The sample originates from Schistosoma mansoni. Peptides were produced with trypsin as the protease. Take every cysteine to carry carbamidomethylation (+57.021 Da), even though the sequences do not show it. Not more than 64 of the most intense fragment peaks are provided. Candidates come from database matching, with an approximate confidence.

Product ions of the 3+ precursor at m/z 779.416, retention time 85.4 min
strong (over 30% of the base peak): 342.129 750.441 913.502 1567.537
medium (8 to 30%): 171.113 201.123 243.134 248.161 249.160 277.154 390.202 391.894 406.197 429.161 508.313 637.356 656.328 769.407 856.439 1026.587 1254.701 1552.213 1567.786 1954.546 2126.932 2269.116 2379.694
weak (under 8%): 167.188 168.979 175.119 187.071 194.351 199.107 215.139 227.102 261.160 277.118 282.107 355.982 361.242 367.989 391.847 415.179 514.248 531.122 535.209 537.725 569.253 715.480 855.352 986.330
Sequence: AVVGEEALSPEDLLYLEFLTK - secure, 99%
Molecular formula: C108H170N22O35
Explained intensity: 50%
Taxon: Schistosoma mansoni
Observed mass: 2335.226 Da
Order not shown by the fragments: A1-V2, V3-A7, P10-E11, D12-L13, T20-K21
Peaks accounted for: 248.161 -> y2 | 361.242 -> y3 | 508.313 -> y4 | 637.356 -> y5 | 750.441 -> y6 | 913.502 -> y7 | 1026.587 -> y8 | 1254.701 -> y10 | 171.113 -> b2 | 656.328 -> b7 | 769.407 -> b8 | 856.439 -> b9 | 342.129 -> internal PED | 390.202 -> internal LEF | 406.197 -> internal YLE | 415.179 -> internal VGEE | 429.161 -> internal SPED